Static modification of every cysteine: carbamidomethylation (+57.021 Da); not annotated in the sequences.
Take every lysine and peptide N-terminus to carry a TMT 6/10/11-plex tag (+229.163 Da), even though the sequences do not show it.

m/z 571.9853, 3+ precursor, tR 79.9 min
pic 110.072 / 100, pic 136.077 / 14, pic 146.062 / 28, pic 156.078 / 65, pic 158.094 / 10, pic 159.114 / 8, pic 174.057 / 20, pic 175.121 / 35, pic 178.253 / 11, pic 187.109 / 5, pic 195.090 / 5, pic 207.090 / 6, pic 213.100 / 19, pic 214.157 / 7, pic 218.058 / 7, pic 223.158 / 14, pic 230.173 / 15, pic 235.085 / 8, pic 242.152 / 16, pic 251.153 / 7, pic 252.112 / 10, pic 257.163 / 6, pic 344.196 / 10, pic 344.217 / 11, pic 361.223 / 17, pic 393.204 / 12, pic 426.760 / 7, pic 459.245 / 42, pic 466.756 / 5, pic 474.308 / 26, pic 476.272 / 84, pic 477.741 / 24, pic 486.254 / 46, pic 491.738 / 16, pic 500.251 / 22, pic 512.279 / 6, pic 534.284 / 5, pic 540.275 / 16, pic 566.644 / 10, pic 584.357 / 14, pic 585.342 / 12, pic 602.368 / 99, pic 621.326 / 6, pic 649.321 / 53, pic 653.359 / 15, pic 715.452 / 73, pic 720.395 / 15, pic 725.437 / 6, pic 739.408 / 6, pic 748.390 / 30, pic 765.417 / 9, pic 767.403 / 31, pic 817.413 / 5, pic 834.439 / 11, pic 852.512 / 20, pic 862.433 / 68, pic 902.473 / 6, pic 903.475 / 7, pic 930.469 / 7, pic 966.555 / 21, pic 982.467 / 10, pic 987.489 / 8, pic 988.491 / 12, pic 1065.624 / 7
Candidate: NDW(+3.99)VNHIQISVR
Probability: 0.90
Formula: C72[13C]4H121N22[15N]O22
Backbone bonds with an ion: 10 of 11
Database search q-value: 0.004
Species: Desulfitobacterium hafniense
What each peak is: imm(H) 110.07; y1-NH3 158.09; internal SV-CO 159.11; y1 175.12; internal SV 187.11; internal IQ-CO 214.16; internal HI-CO 223.16; intact tag 230.17; internal IQ 242.15; internal HI 251.15; internal NH 252.11; y2-NH3 257.16; y3-NH3 344.20; b1 344.22; y3 361.22; y7^2 426.76; b2 459.25; y4 474.31; b6-NH3^2 491.74; b6^2 500.25; y5-H2O 584.36; y5-NH3 585.34; y5 602.37; a3 621.33; b3 649.32; y6 715.45; a4 720.40; b4 748.39; a5 834.44; y7 852.51; b5 862.43; y8 966.56; b6-NH3 982.47; y9 1065.62

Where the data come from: Derived from Desulfitobacterium hafniense DCB-2. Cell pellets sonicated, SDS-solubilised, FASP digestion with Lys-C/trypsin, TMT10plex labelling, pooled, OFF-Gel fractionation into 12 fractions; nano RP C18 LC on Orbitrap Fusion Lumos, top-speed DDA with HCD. Recorded for this sample: strain: DCB-2; material: cells; extract: OFF-Gel peptide fraction; fraction: 10. Proteins were digested with trypsin. Recorded with HCD fragmentation (instrument: Orbitrap Fusion Lumos).